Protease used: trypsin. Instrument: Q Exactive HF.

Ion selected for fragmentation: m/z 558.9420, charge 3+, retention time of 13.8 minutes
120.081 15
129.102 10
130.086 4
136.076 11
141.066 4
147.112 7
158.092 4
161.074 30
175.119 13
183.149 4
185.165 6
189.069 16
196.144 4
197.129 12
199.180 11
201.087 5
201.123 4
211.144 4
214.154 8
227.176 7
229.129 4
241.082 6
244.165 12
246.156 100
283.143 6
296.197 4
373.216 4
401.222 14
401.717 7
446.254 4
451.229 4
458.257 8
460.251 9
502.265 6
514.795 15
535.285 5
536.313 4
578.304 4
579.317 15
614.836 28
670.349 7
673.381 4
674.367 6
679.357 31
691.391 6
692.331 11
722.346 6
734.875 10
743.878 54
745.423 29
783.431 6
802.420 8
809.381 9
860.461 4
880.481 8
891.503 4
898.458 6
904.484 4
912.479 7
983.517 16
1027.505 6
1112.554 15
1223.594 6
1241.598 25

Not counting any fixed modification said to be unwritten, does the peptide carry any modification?
No, nothing to report.

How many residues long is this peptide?
A total of 15 residues.

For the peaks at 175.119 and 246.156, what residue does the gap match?
Peak-to-peak difference 71.037; matches alanine (A), residue mass 71.037.

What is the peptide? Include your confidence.
* GMEEAEIIRADVDAR: firm

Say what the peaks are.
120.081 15 ?
129.102 10 ?
130.086 4 ?
136.076 11 ?
141.066 4 ?
147.112 7 ?
158.092 4 y1-NH3
161.074 30 a2
175.119 13 y1
183.149 4 ?
185.165 6 ?
189.069 16 b2
196.144 4 ?
197.129 12 ?
199.180 11 internal II-CO
201.087 5 internal EA
201.123 4 ?
211.144 4 ?
214.154 8 ?
227.176 7 internal II
229.129 4 y2-NH3
241.082 6 ?
244.165 12 ?
246.156 100 y2
283.143 6 ?
296.197 4 ?
373.216 4 ?
401.222 14 ?
401.717 7 y7^2
446.254 4 ?
451.229 4 ?
458.257 8 y8^2
460.251 9 y4
502.265 6 ?
514.795 15 y9^2
535.285 5 ?
536.313 4 ?
578.304 4 ?
579.317 15 y10^2
614.836 28 y11^2
670.349 7 y12-H2O^2
673.381 4 ?
674.367 6 ?
679.357 31 y12^2
691.391 6 ?
692.331 11 ?
722.346 6 ?
734.875 10 y13-H2O^2
743.878 54 y13^2
745.423 29 ?
783.431 6 ?
802.420 8 y7
809.381 9 ?
860.461 4 ?
880.481 8 ?
891.503 4 ?
898.458 6 ?
904.484 4 ?
912.479 7 ?
983.517 16 ?
1027.505 6 ?
1112.554 15 ?
1223.594 6 ?
1241.598 25 ?

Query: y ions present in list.
y1, y2, y4, y7, y8, y9, y10, y11, y12 and y13.

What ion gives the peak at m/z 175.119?
The peak at m/z 175.119 is y1: the last residue (R), charge 1+.